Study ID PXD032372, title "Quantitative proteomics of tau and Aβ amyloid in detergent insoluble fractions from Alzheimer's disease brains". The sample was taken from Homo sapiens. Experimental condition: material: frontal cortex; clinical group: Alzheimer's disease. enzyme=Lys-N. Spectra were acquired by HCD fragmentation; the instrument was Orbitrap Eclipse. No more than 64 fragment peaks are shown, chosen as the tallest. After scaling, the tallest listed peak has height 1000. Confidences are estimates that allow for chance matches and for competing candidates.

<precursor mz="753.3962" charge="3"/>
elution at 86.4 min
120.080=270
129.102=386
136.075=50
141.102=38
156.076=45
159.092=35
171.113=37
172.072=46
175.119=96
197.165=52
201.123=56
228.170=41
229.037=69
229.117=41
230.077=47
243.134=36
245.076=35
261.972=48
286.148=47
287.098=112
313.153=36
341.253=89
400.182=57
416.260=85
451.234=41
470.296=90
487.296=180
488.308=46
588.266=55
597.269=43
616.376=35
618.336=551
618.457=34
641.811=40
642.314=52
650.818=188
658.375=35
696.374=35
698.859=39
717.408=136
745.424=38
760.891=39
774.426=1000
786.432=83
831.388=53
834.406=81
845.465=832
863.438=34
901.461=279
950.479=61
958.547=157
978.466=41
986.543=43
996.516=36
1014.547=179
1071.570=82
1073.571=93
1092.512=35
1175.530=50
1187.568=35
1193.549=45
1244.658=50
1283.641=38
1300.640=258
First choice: KVIESTQDLGNDLAGVMALQR
Match confidence: 0.99
Mods: none; Chemical formula: C95H164N28O33S; Theoretical neutral mass: 2257.1736 Da; Precursor mass error: -3.0 ppm; Bond coverage: 17 of 20; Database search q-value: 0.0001; From protein: Spectrin beta chain, non-erythrocytic 1 (SPTBN1, Q01082); Observed mass: 2257.167 Da; Order not fixed by the main ion series: K1-V2, S5-T6, L19-Q20
Fragment annotation: 171.11 = LG internal | 172.07 = GN internal | 175.12 = y1 | 201.12 = DL-CO internal | 228.17 = b2 | 229.12 = DL internal | 230.08 = ND internal | 243.13 = IE internal | 286.15 = y2-NH3 | 287.10 = GND internal | 341.25 = b3 | 400.18 = DLGN internal | 416.26 = y3 | 451.23 = b8 2+ | 470.30 = b4 | 487.30 = y4 | 618.34 = y5 | 641.81 = b12-H2O 2+ | 642.31 = b12-NH3 2+ | 650.82 = b12 2+ | 658.38 = b6 | 717.41 = y6 | 774.43 = y7 | 786.43 = b7 | 845.47 = y8 | 901.46 = b8 | 958.55 = y9 | 986.54 = a9 | 1014.55 = b9 | 1071.57 = b10 | 1073.57 = y10 | 1300.64 = b12